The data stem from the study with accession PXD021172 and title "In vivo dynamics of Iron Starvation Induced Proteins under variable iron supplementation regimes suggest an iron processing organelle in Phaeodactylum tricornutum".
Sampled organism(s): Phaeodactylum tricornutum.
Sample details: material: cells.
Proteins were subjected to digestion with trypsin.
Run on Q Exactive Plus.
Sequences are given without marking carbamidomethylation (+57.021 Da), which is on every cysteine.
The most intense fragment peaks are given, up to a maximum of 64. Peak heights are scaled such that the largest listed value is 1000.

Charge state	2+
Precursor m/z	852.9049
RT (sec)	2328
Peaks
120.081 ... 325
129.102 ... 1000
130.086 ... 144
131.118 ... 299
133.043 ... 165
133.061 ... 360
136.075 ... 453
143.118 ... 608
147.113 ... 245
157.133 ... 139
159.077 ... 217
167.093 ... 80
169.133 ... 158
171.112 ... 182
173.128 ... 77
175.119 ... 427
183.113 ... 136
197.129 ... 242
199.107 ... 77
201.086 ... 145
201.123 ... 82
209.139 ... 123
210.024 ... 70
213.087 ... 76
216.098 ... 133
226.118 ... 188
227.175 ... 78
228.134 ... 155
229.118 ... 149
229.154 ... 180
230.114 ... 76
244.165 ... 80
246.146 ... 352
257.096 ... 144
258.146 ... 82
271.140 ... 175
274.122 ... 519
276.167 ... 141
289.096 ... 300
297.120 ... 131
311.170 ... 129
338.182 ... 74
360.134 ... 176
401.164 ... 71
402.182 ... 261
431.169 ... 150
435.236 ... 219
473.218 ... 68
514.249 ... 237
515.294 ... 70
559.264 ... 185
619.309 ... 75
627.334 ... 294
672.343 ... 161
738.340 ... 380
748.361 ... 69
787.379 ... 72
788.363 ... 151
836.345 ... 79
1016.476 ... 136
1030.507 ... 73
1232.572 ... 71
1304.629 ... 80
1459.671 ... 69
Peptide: LCQAAEDLKCNGVLN (confidence 90%)
Mods: only the fixed ones; Chemical formula: C69H117N21O25S2; Calculated mass: 1703.7971 Da; Mass error: -1.1 ppm; Share of listed intensity explained: 18%; Cleavages seen: 5 of 14; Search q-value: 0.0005; Residues the ladder does not order: L1-C2, A5-V13
Peak labels:
ion	m/z
imm(C(cam))	133.043
y1	133.061
y2-H2O	228.134
y2-NH3	229.118
y2	246.146
b2	274.122
b3	402.182
b4	473.218
y7-NH3	787.379
b13	1459.671